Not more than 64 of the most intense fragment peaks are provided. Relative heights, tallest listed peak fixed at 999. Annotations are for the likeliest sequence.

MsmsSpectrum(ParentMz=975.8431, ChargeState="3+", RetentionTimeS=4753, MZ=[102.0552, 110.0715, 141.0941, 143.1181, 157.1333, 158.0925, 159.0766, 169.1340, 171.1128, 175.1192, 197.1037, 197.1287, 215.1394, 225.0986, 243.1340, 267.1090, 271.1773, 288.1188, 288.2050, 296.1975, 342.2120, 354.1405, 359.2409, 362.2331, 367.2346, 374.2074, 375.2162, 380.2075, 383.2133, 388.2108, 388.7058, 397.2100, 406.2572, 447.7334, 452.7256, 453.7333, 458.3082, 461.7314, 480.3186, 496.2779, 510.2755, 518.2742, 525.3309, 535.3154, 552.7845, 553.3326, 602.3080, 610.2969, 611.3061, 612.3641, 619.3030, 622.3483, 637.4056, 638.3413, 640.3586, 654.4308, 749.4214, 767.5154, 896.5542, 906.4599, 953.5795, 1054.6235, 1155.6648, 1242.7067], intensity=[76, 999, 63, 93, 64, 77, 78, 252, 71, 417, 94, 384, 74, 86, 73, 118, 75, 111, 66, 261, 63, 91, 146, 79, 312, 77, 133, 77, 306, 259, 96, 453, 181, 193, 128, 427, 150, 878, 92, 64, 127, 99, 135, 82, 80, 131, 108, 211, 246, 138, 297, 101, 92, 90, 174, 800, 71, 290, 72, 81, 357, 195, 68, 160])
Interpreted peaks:
y(1)	175.12
y(2)	288.21
y(3)	359.24
y(4)	458.31
y(6)	654.43
y(7)	767.52
y(8)	896.55
y(9)	953.58
y(10)	1054.62
y(11)	1155.66
y(12)	1242.71
b(1)	406.26
b(2)	553.33
b(3)	640.36
b(4)++	397.21
b(5)++	461.73
b(6)++	518.27
b(8)++	619.30
y(1)-NH3	158.09
y(2)-NH3	271.18
y(3)-NH3	342.21
y(6)-NH3	637.41
b(2)-H2O	535.32
b(3)-H2O	622.35
b(4)-H2O++	388.21
b(5)-H2O++	452.73
b(7)-H2O++	552.78
b(8)-H2O++	610.30
a(2)	525.33
a(3)	612.36
int GL-CO	143.12
int TG	159.08
int PV-CO	169.13
int GL	171.11
int PV	197.13
int EL-CO	215.14
int EL	243.13
int TGE	288.12
int PVV	296.20
int PVVA	367.23
int PVVAI	480.32
Imm-E	102.06
Imm-H	110.07
b(4)-H2O++ isotope	388.71
Proposed peptide: (+304.21)-TFSH(+15.99)ELSDFGLESTTGEIPVVAIR
Match probability: 0.65

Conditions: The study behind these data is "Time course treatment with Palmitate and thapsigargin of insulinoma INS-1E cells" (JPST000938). The sample originates from Rattus rattus. Conditions of this sample: material: INS-1E insulinoma cells; strain: INS-1E. Protease: trypsin. Instrument and fragmentation method: LTQ Orbitrap Velos, HCD.